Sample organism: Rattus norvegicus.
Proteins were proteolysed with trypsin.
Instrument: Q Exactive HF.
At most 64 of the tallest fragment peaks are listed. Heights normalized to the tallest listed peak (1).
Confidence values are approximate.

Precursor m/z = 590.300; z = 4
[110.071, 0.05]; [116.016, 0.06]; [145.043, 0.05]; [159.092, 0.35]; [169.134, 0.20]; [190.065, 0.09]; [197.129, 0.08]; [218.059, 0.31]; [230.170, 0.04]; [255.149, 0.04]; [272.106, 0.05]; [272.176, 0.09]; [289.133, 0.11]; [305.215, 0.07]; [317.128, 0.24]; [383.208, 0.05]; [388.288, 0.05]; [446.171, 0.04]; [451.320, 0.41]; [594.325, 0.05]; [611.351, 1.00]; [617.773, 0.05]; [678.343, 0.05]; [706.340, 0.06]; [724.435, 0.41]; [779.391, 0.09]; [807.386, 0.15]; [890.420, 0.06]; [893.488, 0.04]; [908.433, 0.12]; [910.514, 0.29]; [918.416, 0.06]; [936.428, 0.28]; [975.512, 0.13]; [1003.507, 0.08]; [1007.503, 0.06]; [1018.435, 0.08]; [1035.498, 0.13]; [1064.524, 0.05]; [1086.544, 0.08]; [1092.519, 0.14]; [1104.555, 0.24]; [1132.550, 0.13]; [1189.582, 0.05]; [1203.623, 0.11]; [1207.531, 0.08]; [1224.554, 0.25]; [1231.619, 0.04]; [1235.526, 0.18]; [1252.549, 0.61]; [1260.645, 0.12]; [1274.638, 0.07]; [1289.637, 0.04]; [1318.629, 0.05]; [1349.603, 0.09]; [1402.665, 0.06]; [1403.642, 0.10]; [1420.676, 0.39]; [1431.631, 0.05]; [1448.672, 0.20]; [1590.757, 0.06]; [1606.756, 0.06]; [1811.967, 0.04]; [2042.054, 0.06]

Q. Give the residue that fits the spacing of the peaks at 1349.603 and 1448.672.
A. Delta = 99.069; match: valine (V) (residue mass 99.068).

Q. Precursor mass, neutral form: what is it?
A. 2357.171 Da, i.e. (m/z − 1.00728) × 4.

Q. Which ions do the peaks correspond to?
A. 110.071 is imm. H | 159.092 is imm. W | 169.134 is int. PV-CO | 190.065 is a2 | 197.129 is int. PV | 218.059 is b2 | 289.133 is a3 | 305.215 is cleaved tag | 317.128 is b3 | 383.208 is int. PVW | 446.171 is b4 | 451.320 is y1 | 594.325 is y2-NH3 | 611.351 is y2 | 617.773 is b11-H2O++ | 724.435 is y3 | 893.488 is y4-NH3 | 910.514 is y4 | 1018.435 is b9 | 1224.554 is a11 | 1235.526 is b11-NH3 | 1252.549 is b11 | 1349.603 is b12 | 1420.676 is a13 | 1431.631 is b13-NH3 | 1448.672 is b13 | 1811.967 is y12 | 2042.054 is y14

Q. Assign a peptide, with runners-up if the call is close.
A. C(+57.02)GVETSNNRPHPVWLC(+57.02)K(+304.21)
Est. probability: 99%

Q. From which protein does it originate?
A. Rabphilin-3A (Rph3a, P47709), residues 122 to 138.